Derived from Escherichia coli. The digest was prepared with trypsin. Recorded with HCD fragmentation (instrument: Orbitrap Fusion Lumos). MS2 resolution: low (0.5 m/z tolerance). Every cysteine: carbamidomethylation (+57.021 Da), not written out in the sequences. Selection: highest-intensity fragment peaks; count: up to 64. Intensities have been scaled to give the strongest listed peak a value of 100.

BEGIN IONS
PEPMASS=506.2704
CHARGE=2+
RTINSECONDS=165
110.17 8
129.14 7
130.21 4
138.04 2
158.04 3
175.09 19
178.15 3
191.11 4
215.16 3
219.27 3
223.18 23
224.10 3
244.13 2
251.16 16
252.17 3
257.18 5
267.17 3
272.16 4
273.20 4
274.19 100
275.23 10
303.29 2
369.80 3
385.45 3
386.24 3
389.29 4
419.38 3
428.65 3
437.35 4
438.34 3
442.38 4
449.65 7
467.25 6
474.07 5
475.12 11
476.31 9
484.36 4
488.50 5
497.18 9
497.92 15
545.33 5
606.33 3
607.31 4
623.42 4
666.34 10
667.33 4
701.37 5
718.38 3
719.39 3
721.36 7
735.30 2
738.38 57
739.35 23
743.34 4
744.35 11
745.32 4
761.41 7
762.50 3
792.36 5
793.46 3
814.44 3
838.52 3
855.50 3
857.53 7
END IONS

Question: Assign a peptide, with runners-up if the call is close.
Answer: HITDRDVR (prob. 0.99)

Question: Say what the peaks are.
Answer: [(175.09, "y1"), (223.18, "a2"), (251.16, "b2"), (257.18, "y2-NH3"), (274.19, "y2"), (389.29, "y3"), (467.25, "b4"), (497.18, "prec-H2O^2+"), (545.33, "y4"), (606.33, "b5-NH3"), (623.42, "b5"), (721.36, "b6-NH3"), (738.38, "b6"), (739.35, "b6 isotope"), (743.34, "y6-H2O"), (744.35, "y6-NH3"), (745.32, "y6-NH3 isotope"), (761.41, "y6"), (762.50, "y6 isotope"), (857.53, "y7-NH3")]

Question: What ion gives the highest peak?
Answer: The m/z 274.19 peak is y2, meaning the last 2 residues (VR), charge 1+.

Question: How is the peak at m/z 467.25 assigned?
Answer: mz=467.25; ion=b4; description=the first 4 residues (HITD), charge 1+

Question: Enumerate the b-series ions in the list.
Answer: b2, b4, b5 and b6.